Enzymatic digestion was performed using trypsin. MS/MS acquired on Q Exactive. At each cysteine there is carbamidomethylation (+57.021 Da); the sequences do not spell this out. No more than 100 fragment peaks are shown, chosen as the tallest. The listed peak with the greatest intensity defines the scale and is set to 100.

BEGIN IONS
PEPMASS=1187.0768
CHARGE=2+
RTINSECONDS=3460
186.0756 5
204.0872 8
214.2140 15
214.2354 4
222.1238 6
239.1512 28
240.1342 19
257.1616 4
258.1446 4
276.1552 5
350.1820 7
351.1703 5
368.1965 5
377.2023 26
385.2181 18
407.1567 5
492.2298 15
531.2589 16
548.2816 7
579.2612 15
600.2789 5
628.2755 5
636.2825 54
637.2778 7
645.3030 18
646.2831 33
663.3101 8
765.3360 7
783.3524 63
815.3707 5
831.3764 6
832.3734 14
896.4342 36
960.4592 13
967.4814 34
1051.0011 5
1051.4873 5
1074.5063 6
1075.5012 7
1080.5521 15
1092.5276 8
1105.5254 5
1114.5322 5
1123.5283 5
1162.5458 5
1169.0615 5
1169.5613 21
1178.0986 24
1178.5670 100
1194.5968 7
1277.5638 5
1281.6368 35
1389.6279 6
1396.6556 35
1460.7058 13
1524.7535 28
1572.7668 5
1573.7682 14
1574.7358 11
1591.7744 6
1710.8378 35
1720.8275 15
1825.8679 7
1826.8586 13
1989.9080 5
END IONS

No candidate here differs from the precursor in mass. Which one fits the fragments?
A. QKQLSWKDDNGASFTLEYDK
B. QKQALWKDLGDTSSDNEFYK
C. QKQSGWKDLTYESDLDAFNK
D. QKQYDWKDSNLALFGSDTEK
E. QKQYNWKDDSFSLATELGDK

Candidate D. Matched b and y ions stand at 2 for A, 3 for B, 2 for C, 19 for D and 5 for E.

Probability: 99%
Matched peaks:
1178.5670,precursor-NH3²⁺
783.3524,y7
636.2825,y6
896.4342,y8
1281.6368,y12
1710.8378,y15
1396.6556,y13
967.4814,y9
646.2831,b5-NH3
1524.7535,y14
239.1512,b2-H2O
377.2023,y3
240.1342,b2-NH3
385.2181,b3
645.3030,b5-H2O
531.2589,b4-NH3
492.2298,y4
1080.5521,y10
579.2612,y5
1720.8275,b14-NH3
1573.7682,b13-NH3
1826.8586,y16 isotope
960.4592,b7-NH3
663.3101,b5
1194.5968,y11
1825.8679,y16
1075.5012,b8-H2O isotope
548.2816,b4
765.3360,y7-H2O
1389.6279,b11-NH3
831.3764,b6-H2O
1074.5063,b8-H2O
1572.7668,b13-H2O
1114.5322,y19-NH3²⁺
407.1567,QYD internal
276.1552,y2
368.1965,b3-NH3
258.1446,y2-H2O
257.1616,b2